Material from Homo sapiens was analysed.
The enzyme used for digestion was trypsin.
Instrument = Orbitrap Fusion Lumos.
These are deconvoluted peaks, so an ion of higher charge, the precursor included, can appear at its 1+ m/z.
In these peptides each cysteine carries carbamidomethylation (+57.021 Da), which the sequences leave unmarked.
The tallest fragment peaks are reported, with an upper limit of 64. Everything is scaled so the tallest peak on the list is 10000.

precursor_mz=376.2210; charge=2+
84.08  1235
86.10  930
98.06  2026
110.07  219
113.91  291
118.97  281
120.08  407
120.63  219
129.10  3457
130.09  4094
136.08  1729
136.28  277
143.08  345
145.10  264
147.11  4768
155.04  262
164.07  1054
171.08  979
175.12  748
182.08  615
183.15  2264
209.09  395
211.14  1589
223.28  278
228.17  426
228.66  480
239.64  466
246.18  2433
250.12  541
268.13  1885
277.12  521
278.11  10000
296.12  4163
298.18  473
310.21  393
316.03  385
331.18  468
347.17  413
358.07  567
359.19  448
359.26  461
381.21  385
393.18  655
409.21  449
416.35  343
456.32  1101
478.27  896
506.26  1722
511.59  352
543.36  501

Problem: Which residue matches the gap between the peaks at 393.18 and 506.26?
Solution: Gap 113.08: leucine or isoleucine (L/I), residue mass 113.08.

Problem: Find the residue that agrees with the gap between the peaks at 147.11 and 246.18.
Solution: The gap equals 99.07 and corresponds to valine (V), which has a residue mass of 99.07.

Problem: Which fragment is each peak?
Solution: y1 at 147.11, y2 at 246.18, y3 at 359.26, y4 at 456.32, y4(2+) at 228.66, b3 at 296.12, b4 at 393.18, b5 at 506.26, y1-H2O at 129.10, y1-NH3 at 130.09, y2-H2O at 228.17, b3-H2O at 278.11, a2 at 171.08, a3 at 268.13, a5 at 478.27, internal PI-CO at 183.15, internal PI at 211.14, internal PIV at 310.21, imm. K-NH3 at 84.08, imm. L/I at 86.10

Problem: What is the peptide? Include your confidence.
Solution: (-17.03)-QSPPIVK [85%] or something else [15%]